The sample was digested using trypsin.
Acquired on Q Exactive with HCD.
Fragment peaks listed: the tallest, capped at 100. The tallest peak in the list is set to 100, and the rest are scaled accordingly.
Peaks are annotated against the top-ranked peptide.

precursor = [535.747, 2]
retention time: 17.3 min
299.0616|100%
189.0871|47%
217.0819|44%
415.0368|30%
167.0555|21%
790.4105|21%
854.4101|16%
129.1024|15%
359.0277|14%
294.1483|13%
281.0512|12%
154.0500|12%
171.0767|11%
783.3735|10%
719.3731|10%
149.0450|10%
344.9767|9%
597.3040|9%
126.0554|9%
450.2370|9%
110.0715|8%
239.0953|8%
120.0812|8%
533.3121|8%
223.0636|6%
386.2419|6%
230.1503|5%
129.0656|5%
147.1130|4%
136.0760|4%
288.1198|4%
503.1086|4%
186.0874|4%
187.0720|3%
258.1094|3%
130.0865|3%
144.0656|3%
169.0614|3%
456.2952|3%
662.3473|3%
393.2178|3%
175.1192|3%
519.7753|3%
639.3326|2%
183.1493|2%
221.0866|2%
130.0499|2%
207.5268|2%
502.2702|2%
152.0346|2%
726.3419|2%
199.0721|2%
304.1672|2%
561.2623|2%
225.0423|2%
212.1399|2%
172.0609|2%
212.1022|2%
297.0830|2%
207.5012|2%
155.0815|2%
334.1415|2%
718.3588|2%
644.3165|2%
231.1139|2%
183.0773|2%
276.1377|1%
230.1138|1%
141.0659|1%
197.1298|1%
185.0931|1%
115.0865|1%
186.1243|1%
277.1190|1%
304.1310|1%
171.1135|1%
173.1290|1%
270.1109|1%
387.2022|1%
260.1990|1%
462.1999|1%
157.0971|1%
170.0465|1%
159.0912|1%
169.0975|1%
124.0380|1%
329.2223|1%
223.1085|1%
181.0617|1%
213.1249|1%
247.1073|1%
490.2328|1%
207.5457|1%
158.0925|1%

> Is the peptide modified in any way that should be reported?
Yes. What should be reported: oxidation on M9.

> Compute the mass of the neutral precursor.
Applying (m/z − 1.00728) × 2 yields 1069.479 Da.

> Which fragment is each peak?
y1+ at 147.1130; y2+ at 294.1483; y3+ at 393.2178; y4+ at 450.2370; y5+ at 597.3040; y6+ at 726.3419; y7+ at 783.3735; y8+ at 854.4101; b2+ at 217.0819; b3+ at 288.1198; y1-H2O+ at 129.1024; y1-NH3+ at 130.0865; y2-CH4SO+ at 230.1503; y2-H2O+ at 276.1377; y2-NH3+ at 277.1190; y4-CH4SO+ at 386.2419; y5-CH4SO+ at 533.3121; y6-CH4SO+ at 662.3473; y7-CH4SO+ at 719.3731; y8-CH4SO+ at 790.4105; b2-H2O+ at 199.0721; b3-H2O+ at 270.1109; a2+ at 189.0871; internal-EAG at 258.1094; internal-GVM[Oxidation] at 304.1310; internal-FGV at 304.1672; internal-GEF at 334.1415; F immonium at 120.0812

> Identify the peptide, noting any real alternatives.
* SEAGEFGVM[Oxidation]K	firm, 99%

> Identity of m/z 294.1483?
m/z 294.1483: y2+, the last 2 residues (MK), charge 1+.

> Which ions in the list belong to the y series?
y1, y2, y3, y4, y5, y6, y7 and y8.